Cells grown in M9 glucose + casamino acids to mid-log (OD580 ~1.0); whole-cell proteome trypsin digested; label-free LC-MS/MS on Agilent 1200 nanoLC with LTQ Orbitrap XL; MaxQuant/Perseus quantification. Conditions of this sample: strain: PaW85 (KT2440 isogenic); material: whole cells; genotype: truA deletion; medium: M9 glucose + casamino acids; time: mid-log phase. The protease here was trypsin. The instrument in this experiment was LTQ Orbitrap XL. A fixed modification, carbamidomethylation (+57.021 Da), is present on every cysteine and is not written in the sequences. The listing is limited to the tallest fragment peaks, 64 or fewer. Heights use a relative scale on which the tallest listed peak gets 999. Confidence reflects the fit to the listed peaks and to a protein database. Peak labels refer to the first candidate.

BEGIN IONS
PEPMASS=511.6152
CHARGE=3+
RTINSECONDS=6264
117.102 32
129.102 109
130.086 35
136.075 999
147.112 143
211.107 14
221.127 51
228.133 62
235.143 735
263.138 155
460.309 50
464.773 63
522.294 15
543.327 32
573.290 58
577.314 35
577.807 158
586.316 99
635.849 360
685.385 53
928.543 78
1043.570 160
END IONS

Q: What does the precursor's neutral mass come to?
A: In daltons, 1531.824, from (m/z − 1.00728) × 3.

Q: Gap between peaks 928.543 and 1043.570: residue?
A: The gap equals 115.027 and corresponds to aspartate (D), which has a residue mass of 115.027.

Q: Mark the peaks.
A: y1 +K = 147.112; y4 +LSI = 460.309; y9 = 928.543; y9++ = 464.773; y10 +D = 1043.570; y10++ = 522.294; y11++ +Q = 586.316; y12++ +V = 635.849; y13++ +V = 685.385; b2 +YV = 263.138; y1-H2O = 129.102; y1-NH3 = 130.086; y11-H2O++ = 577.314; y11-NH3++ = 577.807; a2 = 235.143; int(VQ) = 228.133; immonium Y = 136.075

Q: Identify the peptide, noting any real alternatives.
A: YVVQDGPAKDLSIK - firm

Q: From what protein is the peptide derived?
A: Outer-membrane porin D (oprQ, Q88R66), residues 391 to 404.

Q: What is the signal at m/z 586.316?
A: The signal at m/z 586.316 is annotated y11++: the last 11 residues (QDGPAKDLSIK), charge 2+.